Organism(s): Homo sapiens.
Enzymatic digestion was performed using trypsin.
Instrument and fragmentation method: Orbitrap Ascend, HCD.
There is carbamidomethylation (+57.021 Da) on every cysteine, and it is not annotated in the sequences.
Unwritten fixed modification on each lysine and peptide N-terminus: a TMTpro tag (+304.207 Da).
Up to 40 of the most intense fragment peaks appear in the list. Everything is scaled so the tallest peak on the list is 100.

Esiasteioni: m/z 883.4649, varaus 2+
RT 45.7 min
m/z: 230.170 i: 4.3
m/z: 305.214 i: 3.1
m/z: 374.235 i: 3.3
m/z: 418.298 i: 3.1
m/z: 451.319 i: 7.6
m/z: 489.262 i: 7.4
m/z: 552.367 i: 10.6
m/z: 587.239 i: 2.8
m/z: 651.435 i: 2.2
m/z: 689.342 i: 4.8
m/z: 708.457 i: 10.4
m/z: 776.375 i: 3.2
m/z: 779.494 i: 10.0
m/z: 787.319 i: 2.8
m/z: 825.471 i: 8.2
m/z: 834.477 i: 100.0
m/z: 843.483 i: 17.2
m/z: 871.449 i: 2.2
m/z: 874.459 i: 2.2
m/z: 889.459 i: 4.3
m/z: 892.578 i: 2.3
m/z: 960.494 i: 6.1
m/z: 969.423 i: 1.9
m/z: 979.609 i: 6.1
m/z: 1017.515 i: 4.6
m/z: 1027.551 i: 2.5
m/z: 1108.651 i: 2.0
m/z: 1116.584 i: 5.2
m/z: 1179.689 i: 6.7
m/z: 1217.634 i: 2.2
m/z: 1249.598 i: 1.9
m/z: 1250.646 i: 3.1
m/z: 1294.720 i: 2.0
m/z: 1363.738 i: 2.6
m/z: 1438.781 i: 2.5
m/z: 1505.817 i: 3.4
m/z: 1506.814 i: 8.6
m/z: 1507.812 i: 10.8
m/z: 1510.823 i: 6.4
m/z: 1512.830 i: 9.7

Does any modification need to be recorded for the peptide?
Yes. Modification(s): phosphorylation on S1.

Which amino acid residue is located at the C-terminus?
Lysine, K.

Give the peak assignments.
451.319 [y1+ +K] | 552.367 [y2+ +T] | 651.435 [y3+ +V] | 708.457 [y4+ +G] | 779.494 [y5+ +A] | 892.578 [y6+ +L] | 979.609 [y7+ +S] | 1108.651 [y8+ +E] | 1179.689 [y9+ +A] | 1294.720 [y10+ +D] | 587.239 [b2+ +S[+79.9663]D] | 787.319 [b4+ +AE] | 489.262 [b2-H3PO4+] | 689.342 [b4-H3PO4+] | 776.375 [b5-H3PO4+] | 889.459 [b6-H3PO4+] | 969.423 [b6-H2O+] | 960.494 [b7-H3PO4+] | 1017.515 [b8-H3PO4+] | 1116.584 [b9-H3PO4+] | 1217.634 [b10-H3PO4+] | 834.477 [prec-H3PO4++] | 874.459 [prec-H2O++] | 305.214 [tag ion]

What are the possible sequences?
{"S[+79.9663]DAESLAGVTK": "99%"}

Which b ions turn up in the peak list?
b2 and b4.

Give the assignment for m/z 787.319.
That's b4+ at m/z 787.319, in other words the first 4 residues (SDAE), charge 1+.

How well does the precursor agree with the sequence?
Computed m/z 883.4651, giving -0.2 ppm error.